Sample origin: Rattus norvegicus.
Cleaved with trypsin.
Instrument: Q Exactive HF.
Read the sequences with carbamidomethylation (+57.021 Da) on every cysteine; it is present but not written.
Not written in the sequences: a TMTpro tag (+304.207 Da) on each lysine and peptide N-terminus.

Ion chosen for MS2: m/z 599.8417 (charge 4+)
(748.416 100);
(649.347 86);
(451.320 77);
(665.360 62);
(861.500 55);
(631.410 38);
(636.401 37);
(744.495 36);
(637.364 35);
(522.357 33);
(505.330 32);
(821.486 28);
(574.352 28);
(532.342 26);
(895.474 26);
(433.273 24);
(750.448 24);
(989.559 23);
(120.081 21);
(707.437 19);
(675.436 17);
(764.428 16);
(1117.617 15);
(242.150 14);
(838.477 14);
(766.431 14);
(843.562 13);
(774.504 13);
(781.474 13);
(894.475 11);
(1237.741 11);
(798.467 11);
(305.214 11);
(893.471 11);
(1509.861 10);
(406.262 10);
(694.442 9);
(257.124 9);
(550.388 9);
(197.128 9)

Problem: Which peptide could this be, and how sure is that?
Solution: QTDVLQQLSIQMANAK
Confidence in the match: confident
Lower-ranked matches: none

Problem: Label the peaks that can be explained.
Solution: 748.42 is b4, 649.35 is b3, 451.32 is y1, 861.50 is b5, 636.40 is y3, 522.36 is y2, 505.33 is y2-NH3, 433.27 is b1, 989.56 is b6, 707.44 is y4, 1117.62 is b7, 242.15 is int. LQ, 838.48 is y5, 305.21 is cleaved tag, 257.12 is int. QQ

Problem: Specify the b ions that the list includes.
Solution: b1, b3, b4, b5, b6 and b7.